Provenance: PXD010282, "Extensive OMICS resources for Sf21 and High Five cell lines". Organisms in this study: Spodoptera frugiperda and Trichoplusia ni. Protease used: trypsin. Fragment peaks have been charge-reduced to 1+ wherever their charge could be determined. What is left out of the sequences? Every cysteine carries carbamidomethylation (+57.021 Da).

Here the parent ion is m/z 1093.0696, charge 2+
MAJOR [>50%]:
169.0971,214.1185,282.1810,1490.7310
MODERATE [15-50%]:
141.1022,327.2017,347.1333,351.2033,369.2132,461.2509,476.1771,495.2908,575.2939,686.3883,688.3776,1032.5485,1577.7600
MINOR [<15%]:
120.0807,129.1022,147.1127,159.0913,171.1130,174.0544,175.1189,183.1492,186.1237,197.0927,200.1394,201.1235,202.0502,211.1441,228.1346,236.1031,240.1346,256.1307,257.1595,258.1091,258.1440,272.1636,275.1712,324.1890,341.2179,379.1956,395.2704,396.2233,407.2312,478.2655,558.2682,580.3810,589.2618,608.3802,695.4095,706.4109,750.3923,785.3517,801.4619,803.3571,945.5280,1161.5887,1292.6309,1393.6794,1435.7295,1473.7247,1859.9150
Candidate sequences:
1) VNLPALSPTMESGSIINWQK - 99%
Modified residues: none; Chemical formula: C97H157N25O30S; Calculated monoisotopic mass: 2184.1249 Da; Bonds covered: 15 of 19; Neutral mass: 2184.125 Da
Peak labels: y1 147.1127 | y2 275.1712 | y3 461.2509 | y4 575.2939 | y5 688.3776 | y6 801.4619 | y9 1032.5485 | y10 1161.5887 | y11 1292.6309 | y12 1393.6794 | y13 1490.7310 | y14 1577.7600 | b2 214.1185 | b3 327.2017 | b5 495.2908 | b6 608.3802 | b7 695.4095 | y1-H2O 129.1022 | y2-H2O 257.1595 | y2-NH3 258.1440 | y4-NH3 558.2682 | b2-NH3 197.0927 | b4-NH3 407.2312 | b5-NH3 478.2655 | a2 186.1237 | a6 580.3810 | internal PA-CO 141.1022 | internal PA 169.0971 | internal LP-CO 183.1492 | internal NL-CO 200.1394 | internal LS 201.1235 | internal LP 211.1441 | internal NL 228.1346 | internal LPA 282.1810 | internal IIN 341.2179 | internal PALS 369.2132 | internal NLPA 396.2233 | imm(W) 159.0913